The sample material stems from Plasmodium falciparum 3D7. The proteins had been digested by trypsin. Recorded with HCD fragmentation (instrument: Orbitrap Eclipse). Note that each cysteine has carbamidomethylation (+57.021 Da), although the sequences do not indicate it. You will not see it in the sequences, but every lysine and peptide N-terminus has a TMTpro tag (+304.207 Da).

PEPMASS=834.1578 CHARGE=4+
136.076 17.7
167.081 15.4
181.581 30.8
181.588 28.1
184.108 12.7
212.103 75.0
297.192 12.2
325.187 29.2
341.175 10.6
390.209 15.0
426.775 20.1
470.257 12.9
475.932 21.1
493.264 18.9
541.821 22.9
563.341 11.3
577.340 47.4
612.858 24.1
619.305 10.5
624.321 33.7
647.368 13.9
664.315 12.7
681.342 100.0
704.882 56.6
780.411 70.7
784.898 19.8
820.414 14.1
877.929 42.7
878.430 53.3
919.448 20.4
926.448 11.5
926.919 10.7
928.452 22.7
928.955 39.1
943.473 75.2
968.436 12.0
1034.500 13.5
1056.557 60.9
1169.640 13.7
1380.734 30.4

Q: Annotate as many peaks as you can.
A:
* 681.342 = y6
* 943.473 = y8
* 212.103 = internal-PN
* 780.411 = y7
* 1056.557 = y9
* 704.882 = b8-H3PO4++
* 878.430 = b11-H3PO4++ 13C
* 577.340 = b5++
* 877.929 = b11-H3PO4++
* 928.955 = b12-H3PO4++ 13C
* 624.321 = y5
* 1380.734 = y12
* 325.187 = internal-PNI
* 612.858 = b6++
* 541.821 = b4++
* 928.452 = b12-H3PO4++
* 426.775 = b2++
* 784.898 = b9-H3PO4++
* 136.076 = Y immonium
* 390.209 = y3
* 820.414 = b10-H3PO4++
* 647.368 = b7-H3PO4++
* 1169.640 = y10
* 184.108 = internal-PN-CO
* 664.315 = y6-NH3
* 968.436 = b12-H2O++
* 926.448 = y8-NH3
* 926.919 = b11++
* 341.175 = y6++

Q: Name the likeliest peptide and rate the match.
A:
#1 KDETAAS(+79.97)DCADTPNILYVGPHQSR	high

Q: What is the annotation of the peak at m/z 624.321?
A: The ion y5 gives the peak at m/z 624.321; it corresponds to the last 5 residues (PHQSR), charge 1+.

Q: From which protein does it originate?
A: Polyadenylate-binding protein (PF3D7_1224300, Q8I5H4), residues 402 to 425.

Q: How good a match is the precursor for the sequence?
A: The deviation from the calculated m/z of 834.1571 is +0.8 ppm.